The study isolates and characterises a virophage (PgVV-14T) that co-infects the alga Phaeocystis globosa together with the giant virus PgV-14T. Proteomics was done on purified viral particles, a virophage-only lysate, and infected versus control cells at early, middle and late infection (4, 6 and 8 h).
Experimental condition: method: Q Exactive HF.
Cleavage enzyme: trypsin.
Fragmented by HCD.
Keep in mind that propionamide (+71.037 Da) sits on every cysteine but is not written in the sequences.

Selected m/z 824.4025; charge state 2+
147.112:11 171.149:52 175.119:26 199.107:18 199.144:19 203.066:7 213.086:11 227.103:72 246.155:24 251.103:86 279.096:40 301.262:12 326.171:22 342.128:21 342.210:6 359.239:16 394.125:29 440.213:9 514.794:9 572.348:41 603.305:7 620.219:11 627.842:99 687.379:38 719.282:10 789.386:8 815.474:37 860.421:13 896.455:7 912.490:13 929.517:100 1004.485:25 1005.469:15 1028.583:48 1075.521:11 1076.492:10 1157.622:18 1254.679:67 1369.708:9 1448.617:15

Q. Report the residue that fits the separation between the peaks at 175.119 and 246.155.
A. Gap 71.036: alanine (A), residue mass 71.037.

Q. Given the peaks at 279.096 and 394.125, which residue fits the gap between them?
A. The spacing comes out at 115.029. That corresponds to aspartate (D), residue mass 115.027.

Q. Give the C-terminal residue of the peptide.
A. R = arginine.

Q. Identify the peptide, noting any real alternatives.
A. {"DYDPEVNKDNVLAR": "confident"}

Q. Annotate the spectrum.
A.
y1 175.119
int. PE-CO 199.107
int. DP 213.086
int. PE 227.103
y2 246.155
a2 251.103
b2 279.096
int. PEV 326.171
int. DPE 342.128
y3-NH3 342.210
y3 359.239
b3 394.125
int. PEVN 440.213
y9^2+ 514.794
y5 572.348
b5 620.219
y11^2+ 627.842
y6 687.379
b6 719.282
y7 815.474
y8-NH3 912.490
y8 929.517
y9 1028.583
y10 1157.622
y11 1254.679
y12 1369.708

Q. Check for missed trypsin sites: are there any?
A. Yes: after K8 (1 in all).